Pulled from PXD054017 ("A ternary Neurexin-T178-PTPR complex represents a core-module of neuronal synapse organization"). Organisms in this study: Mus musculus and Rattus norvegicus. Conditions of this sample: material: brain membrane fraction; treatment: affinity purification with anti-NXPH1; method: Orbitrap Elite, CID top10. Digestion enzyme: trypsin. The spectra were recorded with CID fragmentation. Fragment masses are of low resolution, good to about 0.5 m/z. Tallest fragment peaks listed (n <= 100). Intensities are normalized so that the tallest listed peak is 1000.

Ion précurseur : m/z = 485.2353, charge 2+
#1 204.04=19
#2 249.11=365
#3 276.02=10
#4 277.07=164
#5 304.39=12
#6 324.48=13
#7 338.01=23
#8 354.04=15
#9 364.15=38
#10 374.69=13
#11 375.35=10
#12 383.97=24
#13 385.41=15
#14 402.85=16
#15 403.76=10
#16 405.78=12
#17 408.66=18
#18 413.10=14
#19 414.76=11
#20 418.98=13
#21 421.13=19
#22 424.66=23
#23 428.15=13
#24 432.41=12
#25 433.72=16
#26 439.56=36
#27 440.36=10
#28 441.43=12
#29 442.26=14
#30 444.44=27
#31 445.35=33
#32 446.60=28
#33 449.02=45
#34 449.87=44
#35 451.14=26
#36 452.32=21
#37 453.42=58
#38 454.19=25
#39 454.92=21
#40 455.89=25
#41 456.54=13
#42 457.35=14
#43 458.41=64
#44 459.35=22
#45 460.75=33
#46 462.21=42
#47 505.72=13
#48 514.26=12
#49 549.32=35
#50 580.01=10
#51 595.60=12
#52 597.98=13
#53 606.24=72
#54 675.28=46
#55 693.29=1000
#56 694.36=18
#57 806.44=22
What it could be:
1. YISGSSAER [99%]
PTMs: none; Molecular formula: C40H64N12O16; Mass error: -0.3 ppm; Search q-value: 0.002; Stretches of unproven order: S6-R9
Annotation: 249.11 [a2] | 277.07 [b2] | 364.15 [b3] | 462.21 [y4] | 549.32 [y5] | 606.24 [y6] | 675.28 [y7-H2O] | 693.29 [y7] | 694.36 [y7 isotope] | 806.44 [y8]